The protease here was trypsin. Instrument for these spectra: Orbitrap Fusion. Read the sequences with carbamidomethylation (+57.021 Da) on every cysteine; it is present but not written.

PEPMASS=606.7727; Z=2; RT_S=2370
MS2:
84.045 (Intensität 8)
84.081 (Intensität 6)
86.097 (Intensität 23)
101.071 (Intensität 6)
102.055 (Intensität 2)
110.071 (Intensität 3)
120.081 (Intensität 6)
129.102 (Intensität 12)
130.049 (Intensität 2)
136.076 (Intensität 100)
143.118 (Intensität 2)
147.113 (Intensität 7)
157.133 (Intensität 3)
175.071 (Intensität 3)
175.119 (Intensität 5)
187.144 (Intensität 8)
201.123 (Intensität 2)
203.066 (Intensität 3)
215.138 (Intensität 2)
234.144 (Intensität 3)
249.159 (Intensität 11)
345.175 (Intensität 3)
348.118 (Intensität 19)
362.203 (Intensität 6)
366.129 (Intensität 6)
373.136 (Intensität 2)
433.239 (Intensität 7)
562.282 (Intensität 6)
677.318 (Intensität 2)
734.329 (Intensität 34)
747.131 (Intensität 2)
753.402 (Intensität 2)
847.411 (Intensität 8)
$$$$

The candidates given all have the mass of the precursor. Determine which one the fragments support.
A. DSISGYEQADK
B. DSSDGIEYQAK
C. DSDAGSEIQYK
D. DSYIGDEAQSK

Answer: D

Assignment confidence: 99%
Peak identities: imm(Y) 136.08, y7 734.33, imm(L/I) 86.10, b3-H2O 348.12, y1-H2O 129.10, y8 847.41, imm(E-H2O) 84.05, y1 147.11, y4 433.24, y5 562.28, imm(Q) 101.07, b3 366.13, imm(K-NH3) 84.08, y3 362.20, y2 234.14, a2 175.07, b2 203.07, y3-NH3 345.18, imm(E) 102.06, int. GDEA 373.14